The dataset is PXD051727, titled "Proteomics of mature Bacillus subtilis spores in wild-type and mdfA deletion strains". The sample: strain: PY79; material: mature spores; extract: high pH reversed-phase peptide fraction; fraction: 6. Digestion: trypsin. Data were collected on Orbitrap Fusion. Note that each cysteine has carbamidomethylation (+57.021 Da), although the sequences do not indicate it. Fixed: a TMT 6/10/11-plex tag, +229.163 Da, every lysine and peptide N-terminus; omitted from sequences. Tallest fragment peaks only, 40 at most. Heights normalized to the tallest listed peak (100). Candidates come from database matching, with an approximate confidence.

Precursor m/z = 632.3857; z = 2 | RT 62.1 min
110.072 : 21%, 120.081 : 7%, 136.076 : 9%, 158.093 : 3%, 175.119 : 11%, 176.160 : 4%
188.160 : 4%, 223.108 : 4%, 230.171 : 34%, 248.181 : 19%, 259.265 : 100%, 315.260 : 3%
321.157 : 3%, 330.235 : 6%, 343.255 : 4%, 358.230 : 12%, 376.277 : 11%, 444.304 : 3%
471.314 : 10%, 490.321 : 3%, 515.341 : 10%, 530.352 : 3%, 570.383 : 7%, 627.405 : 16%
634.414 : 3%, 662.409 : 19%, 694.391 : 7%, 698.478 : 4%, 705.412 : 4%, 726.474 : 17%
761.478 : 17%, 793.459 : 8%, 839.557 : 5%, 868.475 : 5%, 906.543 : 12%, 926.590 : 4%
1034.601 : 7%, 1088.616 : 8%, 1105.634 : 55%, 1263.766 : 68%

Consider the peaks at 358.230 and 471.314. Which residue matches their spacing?
The gap equals 113.084 and corresponds to leucine or isoleucine (L/I), which has a residue mass of 113.084.

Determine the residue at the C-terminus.
Arginine, symbol R.

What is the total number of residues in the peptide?
9 residues in total.

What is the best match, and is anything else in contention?
QLVGVLSYR 99%

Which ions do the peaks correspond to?
1263.766 (precursor); 230.171 (whole tag); 726.474 (b5); 627.405 (b4); 358.230 (b1); 906.543 (y8); 175.119 (y1); 471.314 (b2); 136.076 (imm Y); 793.459 (y7); 694.391 (y6); 570.383 (b3); 330.235 (a1); 839.557 (b6); 926.590 (b7); 698.478 (a5); 321.157 (y2-NH3); 158.093 (y1-NH3)
Further peaks fit a co-eluting peptide: LTAFVHEYSQNK, 3+, precursor 632.35. Ions: 376.277 (y1); 444.304 (b2); 490.321 (y2); 515.341 (b3); 662.409 (b4); 705.412 (y4); 761.478 (b5); 868.475 (y5)